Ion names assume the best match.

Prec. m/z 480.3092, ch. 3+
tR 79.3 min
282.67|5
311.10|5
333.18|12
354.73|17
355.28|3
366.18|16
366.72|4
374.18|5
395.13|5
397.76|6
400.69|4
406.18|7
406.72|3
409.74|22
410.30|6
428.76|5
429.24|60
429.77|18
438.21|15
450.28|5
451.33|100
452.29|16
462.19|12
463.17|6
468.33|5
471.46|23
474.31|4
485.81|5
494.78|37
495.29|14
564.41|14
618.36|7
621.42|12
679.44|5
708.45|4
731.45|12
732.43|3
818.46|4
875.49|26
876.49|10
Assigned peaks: 282.67 is y(2)^2 | 354.73 is y(4)^2 | 366.18 is b(4)^2 | 409.74 is b(5)^2 | 429.24 is b(6)-H2O^2 | 438.21 is b(6)^2 | 451.33 is y(1) | 452.29 is y(1)+i | 485.81 is b(7)-H2O^2 | 494.78 is b(7)^2 | 564.41 is y(2) | 618.36 is b(3) | 621.42 is y(3) | 708.45 is y(4) | 731.45 is b(4) | 732.43 is b(4)+i | 818.46 is b(5) | 875.49 is b(6) | 876.49 is b(6)+i
Call: [TMTpro]-AELLSGLK[TMTpro]
How sure: very high
Close rivals: none in contention
Theoretical neutral mass: 1437.9052 Da
Share of listed intensity explained: 71%
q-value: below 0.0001

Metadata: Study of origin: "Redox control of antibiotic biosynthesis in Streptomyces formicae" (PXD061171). The sample originates from Streptomyces formicae. Experimental condition: material: whole-cell biomass; medium: SFM agar; time: 5 days growth. Digest: trypsin. Instrument = Orbitrap Eclipse; fragmentation = CID. Low-resolution MS/MS; allow 0.5 m/z on fragment masses.